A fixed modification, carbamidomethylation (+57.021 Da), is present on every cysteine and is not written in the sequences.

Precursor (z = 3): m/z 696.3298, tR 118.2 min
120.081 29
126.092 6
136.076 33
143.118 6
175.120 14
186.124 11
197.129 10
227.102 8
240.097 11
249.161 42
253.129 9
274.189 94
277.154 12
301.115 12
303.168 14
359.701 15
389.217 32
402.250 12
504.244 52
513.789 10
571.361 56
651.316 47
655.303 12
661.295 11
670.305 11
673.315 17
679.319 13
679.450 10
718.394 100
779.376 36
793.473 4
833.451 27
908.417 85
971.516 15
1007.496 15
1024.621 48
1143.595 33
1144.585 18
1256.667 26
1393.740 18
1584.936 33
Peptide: YIADNFLENVEQFN[+0.9840]DVR, probability 99%
Molecular formula: C93H135N23O32 | Mass error: +1.5 ppm | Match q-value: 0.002 | Precursor neutral mass: 2085.968 Da | Order not shown by the fragments: Y1-I2, A3-N9
Assigned peaks: imm. F (120.081), imm. Y (136.076), y1 (175.120), a2 (249.161), y2 (274.189), b2 (277.154), int. ADN (301.115), y3 (389.217), y4 (504.244), y5 (651.316), y6 (779.376), y7 (908.417), y8 (1007.496)

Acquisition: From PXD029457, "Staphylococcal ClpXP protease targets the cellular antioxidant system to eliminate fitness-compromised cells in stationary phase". Species: Staphylococcus aureus. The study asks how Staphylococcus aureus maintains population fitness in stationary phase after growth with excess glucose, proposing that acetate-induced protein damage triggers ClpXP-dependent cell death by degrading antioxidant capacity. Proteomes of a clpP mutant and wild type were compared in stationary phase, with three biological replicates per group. Enzymatic digestion was performed using trypsin. Mass spectrometer used: Orbitrap Fusion Lumos.